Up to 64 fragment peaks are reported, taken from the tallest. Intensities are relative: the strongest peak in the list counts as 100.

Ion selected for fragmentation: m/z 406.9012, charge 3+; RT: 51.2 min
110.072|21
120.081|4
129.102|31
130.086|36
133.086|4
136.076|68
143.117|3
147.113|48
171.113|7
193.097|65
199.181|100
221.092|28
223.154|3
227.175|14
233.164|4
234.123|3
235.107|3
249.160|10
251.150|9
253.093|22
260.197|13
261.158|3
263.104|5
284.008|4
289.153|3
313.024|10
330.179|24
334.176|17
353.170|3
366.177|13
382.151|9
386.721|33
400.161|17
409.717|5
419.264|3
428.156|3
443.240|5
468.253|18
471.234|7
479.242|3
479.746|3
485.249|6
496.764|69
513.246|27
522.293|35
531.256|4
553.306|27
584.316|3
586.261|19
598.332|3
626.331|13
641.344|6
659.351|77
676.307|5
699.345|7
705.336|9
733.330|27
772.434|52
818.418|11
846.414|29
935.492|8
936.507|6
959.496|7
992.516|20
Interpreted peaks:
147.11 y1 +K
260.20 y2 +L
522.29 y4 +DF
659.35 y5 +H
330.18 y5^2
772.43 y6 +L
386.72 y6^2
935.49 y7 +Y
468.25 y7^2
992.52 y8 +G
496.76 y8^2
553.31 y9^2 +L
227.18 b2 +LL
959.50 b8
129.10 y1-H2O
130.09 y1-NH3
641.34 y5-H2O
199.18 a2
143.12 internal-LG-CO
171.11 internal-LG
193.10 internal-GY-CO
221.09 internal-GY
223.15 internal-LH-CO
233.16 internal-FL-CO
235.11 internal-DF-CO
251.15 internal-LH
253.09 internal-HD
261.16 internal-FL
263.10 internal-DF
334.18 internal-LGY
366.18 internal-LHD
400.16 internal-HDF
471.23 internal-GYLH
513.25 internal-LHDF
110.07 imm H
120.08 imm F
136.08 imm Y
Top candidate: LLGYLHDFLK, probability 99%
Chemical formula: C60H91N13O14; Theoretical neutral mass: 1217.6808 Da; Matched intensity: 82%; Bonds covered: 8 of 9; Protein match: Mortality factor 4-like protein 2 (MORF4L2, Q15014); Position in protein: 252-261; Species: Homo sapiens; Neutral mass: 1217.682 Da

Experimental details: The sample was prepared from Homo sapiens. Spectra were acquired by HCD fragmentation.